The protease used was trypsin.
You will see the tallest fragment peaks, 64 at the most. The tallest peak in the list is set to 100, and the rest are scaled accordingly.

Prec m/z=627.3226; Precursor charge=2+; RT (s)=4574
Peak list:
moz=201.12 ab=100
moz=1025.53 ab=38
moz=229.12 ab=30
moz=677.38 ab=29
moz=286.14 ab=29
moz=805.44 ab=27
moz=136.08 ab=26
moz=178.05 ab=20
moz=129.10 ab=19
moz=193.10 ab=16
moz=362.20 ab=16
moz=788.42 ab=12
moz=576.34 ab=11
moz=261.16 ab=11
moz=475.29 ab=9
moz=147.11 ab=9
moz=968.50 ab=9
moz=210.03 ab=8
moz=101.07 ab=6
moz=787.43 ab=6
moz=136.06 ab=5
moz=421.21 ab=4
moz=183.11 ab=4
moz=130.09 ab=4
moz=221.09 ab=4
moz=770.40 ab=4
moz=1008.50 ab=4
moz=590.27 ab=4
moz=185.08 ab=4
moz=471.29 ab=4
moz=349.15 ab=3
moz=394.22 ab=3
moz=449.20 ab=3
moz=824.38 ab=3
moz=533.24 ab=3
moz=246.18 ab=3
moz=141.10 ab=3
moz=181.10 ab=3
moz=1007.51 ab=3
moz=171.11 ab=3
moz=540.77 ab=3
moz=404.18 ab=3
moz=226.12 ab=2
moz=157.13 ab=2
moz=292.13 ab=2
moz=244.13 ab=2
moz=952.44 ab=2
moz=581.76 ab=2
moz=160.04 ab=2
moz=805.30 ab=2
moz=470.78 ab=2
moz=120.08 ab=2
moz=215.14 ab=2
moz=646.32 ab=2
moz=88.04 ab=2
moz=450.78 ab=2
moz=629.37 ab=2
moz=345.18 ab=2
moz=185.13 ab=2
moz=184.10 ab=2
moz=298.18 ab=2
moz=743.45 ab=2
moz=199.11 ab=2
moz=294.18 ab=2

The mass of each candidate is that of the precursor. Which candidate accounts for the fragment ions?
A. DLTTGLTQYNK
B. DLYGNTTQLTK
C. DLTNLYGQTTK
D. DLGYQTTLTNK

D (DLGYQTTLTNK). Count the b and y ions that match: 4 for A, 5 for B, 3 for C and 12 for D.

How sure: 0.99
Ion assignments:
88.04  a_1
101.07  imm(Q)
129.10  y_1-H2O
130.09  y_1-NH3
136.08  imm(Y)
147.11  y_1
171.11  int(LG)
193.10  int(GY-CO)
201.12  a_2
215.14  int(TL)
221.09  int(GY)
229.12  b_2
244.13  y_2-NH3
261.16  y_2
286.14  b_3
292.13  int(YQ)
345.18  y_3-NH3
349.15  int(GYQ)
362.20  y_3
394.22  y_7-H2O²⁺
421.21  a_4
449.20  b_4
475.29  y_4
576.34  y_5
677.38  y_6
787.43  y_7-H2O
788.42  y_7-NH3
805.44  y_7
968.50  y_8
1007.51  y_9-H2O
1008.50  y_9-NH3
1025.53  y_9